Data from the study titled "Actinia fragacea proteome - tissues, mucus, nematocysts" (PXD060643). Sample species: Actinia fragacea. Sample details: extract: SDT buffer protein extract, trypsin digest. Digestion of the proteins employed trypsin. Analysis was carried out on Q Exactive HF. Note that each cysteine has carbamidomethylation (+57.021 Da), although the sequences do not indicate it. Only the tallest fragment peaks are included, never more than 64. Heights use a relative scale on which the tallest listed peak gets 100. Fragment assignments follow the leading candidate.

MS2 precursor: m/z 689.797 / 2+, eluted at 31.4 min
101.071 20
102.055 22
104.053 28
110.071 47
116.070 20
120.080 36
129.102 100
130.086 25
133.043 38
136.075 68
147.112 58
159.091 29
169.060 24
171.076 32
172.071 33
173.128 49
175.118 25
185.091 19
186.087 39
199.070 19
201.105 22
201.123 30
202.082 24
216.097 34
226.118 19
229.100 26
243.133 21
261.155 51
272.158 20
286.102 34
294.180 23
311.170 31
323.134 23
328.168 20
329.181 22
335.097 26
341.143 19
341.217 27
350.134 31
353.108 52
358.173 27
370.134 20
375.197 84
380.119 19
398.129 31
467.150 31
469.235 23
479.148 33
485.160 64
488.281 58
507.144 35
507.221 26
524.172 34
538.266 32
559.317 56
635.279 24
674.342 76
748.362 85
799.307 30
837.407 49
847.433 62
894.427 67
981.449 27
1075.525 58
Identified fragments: y1 +K at 147.112, y2 +N at 261.155, y3 +N at 375.197, y4 +L at 488.281, y5 +A at 559.317, y6 +D at 674.342, y7 +Y at 837.407, y8 +G at 894.427, b4 at 398.129, b5 +S at 485.160, y1-H2O at 129.102, y1-NH3 at 130.086, y3-NH3 at 358.173, b4-H2O at 380.119, b5-H2O at 467.150, b6-H2O at 524.172, a2 at 199.070, a4 at 370.134, YDA internal at 350.134, immonium Q at 101.071, immonium Y at 136.075
What it could be:
- (-17.03)-QDGNSGYDALNNK (confident)
Formula: C56H83N17O24; Explained intensity: 42%; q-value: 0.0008; Protein: 60 kDa heat shock protein, mitochondrial-like (LOC116296731, A0A6P8HZE9); Measured neutral mass: 1377.579 Da